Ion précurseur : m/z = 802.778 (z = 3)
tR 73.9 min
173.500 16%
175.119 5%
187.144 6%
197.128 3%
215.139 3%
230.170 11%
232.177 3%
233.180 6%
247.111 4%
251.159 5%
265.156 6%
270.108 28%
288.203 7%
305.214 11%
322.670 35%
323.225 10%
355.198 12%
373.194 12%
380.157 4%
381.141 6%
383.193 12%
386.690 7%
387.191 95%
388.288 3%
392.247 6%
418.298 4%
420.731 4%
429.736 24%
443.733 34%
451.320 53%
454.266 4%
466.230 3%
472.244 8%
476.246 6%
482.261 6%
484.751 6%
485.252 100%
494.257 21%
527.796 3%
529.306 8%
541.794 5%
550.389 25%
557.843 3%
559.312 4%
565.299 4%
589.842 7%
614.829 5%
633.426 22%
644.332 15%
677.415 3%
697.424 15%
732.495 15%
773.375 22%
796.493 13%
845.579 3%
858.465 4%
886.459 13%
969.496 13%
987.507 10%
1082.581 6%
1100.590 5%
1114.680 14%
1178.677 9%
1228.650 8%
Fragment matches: y1 451.320; y2 550.389; y3 697.424; y4 796.493; y8 1178.677; y8++ 589.842; b1 392.247; b2 529.306; b2++ 265.156; b3 644.332; b3++ 322.670; b4 773.375; b4++ 387.191; b5 886.459; b5++ 443.733; b6 987.507; b6++ 494.257; b7 1100.590; b8 1228.650; b8++ 614.829; y3-CH4SO 633.426; y4-CH4SO 732.495; y5-CH4SO 845.579; y8-CH4SO 1114.680; y8-CH4SO++ 557.843; b6-H2O 969.496; b6-H2O++ 485.252; b7-H2O 1082.581; b7-H2O++ 541.794; a5 858.465; int(IT-CO) 187.144; int(IT-H2O) 197.128; int(IT) 215.139; int(VM(ox)) 247.111; int(PGD) 270.108; int(PGDI) 383.193; int(PGDIV) 482.261; tag ion 305.214
Peptide matches:
1. (tmtpro)-SHDEITIQPGDIVM(ox)VK(tmtpro): 0.99
Theoretical neutral mass: 2405.3121 Da
Explained intensity: 79%
Backbone bonds with an ion: 12 of 15
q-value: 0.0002
Measured neutral mass: 2405.312 Da
Residues the ladder does not order: P9-I12

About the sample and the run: The sample is from Rattus norvegicus. Sample details: material: whole brain. Proteolysis was carried out with trypsin. Setup: Orbitrap Fusion, HCD.